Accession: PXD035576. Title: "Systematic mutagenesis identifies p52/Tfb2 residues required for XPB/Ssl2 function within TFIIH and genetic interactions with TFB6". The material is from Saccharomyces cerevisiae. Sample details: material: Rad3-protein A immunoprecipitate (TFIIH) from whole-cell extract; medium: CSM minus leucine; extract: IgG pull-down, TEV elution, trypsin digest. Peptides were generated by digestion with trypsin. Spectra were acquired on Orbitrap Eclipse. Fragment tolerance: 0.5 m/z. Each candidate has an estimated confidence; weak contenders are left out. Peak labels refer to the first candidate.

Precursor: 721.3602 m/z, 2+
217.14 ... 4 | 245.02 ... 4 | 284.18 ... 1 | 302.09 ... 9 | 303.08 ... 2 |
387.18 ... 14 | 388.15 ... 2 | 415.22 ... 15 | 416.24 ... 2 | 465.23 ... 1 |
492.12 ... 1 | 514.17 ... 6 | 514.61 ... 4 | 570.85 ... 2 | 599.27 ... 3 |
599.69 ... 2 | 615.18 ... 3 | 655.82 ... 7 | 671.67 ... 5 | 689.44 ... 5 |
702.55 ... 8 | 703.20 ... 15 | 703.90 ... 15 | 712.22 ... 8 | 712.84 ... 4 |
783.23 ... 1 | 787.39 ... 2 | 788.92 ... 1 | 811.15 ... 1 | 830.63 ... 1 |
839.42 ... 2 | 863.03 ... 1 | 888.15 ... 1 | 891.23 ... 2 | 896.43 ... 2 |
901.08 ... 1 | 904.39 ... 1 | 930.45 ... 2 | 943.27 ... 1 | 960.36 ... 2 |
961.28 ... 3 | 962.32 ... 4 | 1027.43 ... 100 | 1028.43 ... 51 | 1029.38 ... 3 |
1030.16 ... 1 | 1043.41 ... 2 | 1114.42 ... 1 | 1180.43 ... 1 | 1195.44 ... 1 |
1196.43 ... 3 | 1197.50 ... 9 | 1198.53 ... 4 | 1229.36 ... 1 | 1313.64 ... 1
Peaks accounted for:
y(8) 1027.43
y(8) 13C 1028.43
b(4) 415.22
a(4) 387.18
b(3) 302.09
y(10) 1197.50
parent-H2O++ 712.22
y(11)++ 655.82
y(8)++ 514.17
a(2) 217.14
y(10) 13C 1198.53
y(10)++ 599.27
y(7) 930.45
b(4) 13C 416.24
b(7) 787.39
Suggested sequence: MIGIPFQYTESR
Confidence in the match: 0.99
Modifications: none | Elemental formula: C65H100N16O19S | Calculated monoisotopic mass: 1440.7071 Da | Share of listed intensity explained: 67% | From protein: General transcription and DNA repair factor IIH helicase subunit XPD/RAD3 (RAD3, P06839) | Location: 622-633 | Protein's organism: Saccharomyces cerevisiae | Peptide ends: one end was not made by the enzyme | Order not fixed by the main ion series: F6-Q7, Y8-R12